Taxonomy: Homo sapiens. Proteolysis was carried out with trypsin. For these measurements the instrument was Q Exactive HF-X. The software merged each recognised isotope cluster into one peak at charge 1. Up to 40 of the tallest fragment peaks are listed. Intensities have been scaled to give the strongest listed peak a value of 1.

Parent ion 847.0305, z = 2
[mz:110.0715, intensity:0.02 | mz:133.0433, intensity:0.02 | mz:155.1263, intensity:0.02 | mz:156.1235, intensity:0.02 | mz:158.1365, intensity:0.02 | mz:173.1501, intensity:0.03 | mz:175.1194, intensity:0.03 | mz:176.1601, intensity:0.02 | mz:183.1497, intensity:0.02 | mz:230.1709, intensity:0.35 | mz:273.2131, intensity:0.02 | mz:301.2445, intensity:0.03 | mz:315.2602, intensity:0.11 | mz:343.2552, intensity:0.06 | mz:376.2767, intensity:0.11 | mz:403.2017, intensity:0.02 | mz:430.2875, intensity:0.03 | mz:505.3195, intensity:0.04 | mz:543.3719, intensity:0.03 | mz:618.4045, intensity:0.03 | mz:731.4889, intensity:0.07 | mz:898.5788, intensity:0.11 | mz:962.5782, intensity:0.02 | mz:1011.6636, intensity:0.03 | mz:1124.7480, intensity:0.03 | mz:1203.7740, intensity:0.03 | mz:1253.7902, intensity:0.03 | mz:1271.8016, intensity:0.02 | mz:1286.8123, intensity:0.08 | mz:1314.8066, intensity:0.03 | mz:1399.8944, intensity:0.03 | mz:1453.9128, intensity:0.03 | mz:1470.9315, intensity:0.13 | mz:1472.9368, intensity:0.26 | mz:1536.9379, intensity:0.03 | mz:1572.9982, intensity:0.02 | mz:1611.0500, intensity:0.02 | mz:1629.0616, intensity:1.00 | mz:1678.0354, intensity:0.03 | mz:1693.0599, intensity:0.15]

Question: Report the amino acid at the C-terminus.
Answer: K, that is, lysine.

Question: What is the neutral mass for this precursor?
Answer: The neutral mass is 1692.046 Da, from (m/z − 1.00728) × 2.

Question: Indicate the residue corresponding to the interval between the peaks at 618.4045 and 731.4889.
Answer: The observed gap, 113.0844, agrees with the residue mass of leucine or isoleucine (L/I), 113.0841.

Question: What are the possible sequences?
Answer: (tmt)-IM(ox)K(tmt)DILEK(tmt)
Probability correct: 99%

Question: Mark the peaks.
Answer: 376.2767 y1+, 505.3195 y2+, 618.4045 y3+, 731.4889 y4+, 1203.7740 y6+, 343.2552 b1+, 962.5782 b4+, 1286.8123 y7-CH4SO+, 898.5788 b4-CH4SO+, 1011.6636 b5-CH4SO+, 1124.7480 b6-CH4SO+, 1253.7902 b7-CH4SO+, 315.2602 a1+, 1693.0599 precursor+, 230.1709 tag ion

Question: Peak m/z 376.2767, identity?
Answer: Assignment for m/z 376.2767: y1+, i.e. the last residue (K), charge 1+.

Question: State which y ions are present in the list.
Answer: y1, y2, y3, y4 and y6.

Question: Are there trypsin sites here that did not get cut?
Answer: Number missed: 1, directly after K3.